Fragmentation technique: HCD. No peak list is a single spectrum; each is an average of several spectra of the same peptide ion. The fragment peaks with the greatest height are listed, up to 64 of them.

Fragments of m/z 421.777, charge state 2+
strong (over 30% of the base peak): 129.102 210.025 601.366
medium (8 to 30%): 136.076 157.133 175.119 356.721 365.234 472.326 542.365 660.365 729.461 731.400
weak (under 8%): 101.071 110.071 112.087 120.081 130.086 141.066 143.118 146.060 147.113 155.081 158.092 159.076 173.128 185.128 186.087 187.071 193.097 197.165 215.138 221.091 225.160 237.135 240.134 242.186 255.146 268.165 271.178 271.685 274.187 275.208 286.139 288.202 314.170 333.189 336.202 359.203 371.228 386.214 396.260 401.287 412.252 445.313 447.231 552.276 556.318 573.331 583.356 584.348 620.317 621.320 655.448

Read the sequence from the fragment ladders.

The precursor ion at m/z 421.777 carries charge 2+, so its neutral mass is 841.539 Da.

The y ladder begins at 19.018 (water plus a proton) and is read from the C-terminus:
y1 175.119: +156.101 = R
y2 288.202: +113.083 = L/I
y3 401.287: +113.085 = L/I
y4 472.326: +71.039 = A
y5 601.366: +129.040 = E
y6 729.461: +128.095 = K
Taking the last y ion from MH+ leaves 113.09 = L/I

Here is the b series, read from the N-terminus and starting from a proton (1.007):
b2 242.186: +241.179 = a gap that could be K + L/I
b3 371.228: +129.042 = E

IKEAILR, calculated mass 841.539 Da, is the peptide that was matched. The mass differences alone cannot distinguish L from I.

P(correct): 99%
Peak identities: 112.087 imm R-NH3; 158.092 y1-NH3; 175.119 y1; 225.160 b2-NH3; 242.186 b2; 271.178 y2-NH3; 288.202 y2; 314.170 internal EAI; 356.721 y6-NH3^2; 365.234 y6^2; 371.228 b3; 401.287 y3; 472.326 y4; 583.356 y5-H2O; 601.366 y5; 729.461 y6